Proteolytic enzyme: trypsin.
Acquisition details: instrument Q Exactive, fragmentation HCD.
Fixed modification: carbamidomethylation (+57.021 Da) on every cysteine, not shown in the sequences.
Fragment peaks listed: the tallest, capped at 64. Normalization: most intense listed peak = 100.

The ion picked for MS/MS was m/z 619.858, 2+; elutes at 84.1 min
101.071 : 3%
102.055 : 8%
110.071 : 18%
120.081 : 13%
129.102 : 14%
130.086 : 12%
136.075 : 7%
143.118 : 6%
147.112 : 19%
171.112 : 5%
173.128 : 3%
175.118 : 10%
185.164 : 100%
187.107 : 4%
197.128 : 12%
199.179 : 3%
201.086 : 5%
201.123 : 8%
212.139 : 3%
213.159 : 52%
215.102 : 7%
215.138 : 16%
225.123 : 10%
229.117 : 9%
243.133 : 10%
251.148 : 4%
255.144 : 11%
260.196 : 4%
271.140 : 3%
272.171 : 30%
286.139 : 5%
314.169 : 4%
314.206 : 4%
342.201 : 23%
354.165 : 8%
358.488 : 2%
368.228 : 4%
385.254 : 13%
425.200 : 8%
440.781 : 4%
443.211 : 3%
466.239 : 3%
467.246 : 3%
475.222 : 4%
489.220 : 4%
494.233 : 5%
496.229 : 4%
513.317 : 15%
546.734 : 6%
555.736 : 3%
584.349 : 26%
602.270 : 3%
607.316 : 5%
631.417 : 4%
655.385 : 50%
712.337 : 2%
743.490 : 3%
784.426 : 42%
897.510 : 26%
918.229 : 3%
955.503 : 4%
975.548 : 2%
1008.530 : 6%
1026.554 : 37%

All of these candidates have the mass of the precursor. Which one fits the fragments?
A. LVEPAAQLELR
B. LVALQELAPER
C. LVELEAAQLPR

Best fit: C
Ion types: b and y; matched: 5 for A, 4 for B and 11 for C.

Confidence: secure, 99%
What each peak is: Imm-Q 101.071; Imm-E 102.055; y1 175.118; a2 185.164; int. EA 201.086; int. VE-CO 201.123; b2 213.159; int. EL-CO 215.138; int. EL-H2O 225.123; int. VE 229.117; int. EL 243.133; y2-NH3 255.144; int. AAQ 271.140; y2 272.171; int. LEA 314.169; a3 314.206; b3 342.201; y3-NH3 368.228; y3 385.254; int. ELEA 443.211; y4 513.317; y5 584.349; y6 655.385; y7 784.426; y8 897.510; y9 1026.554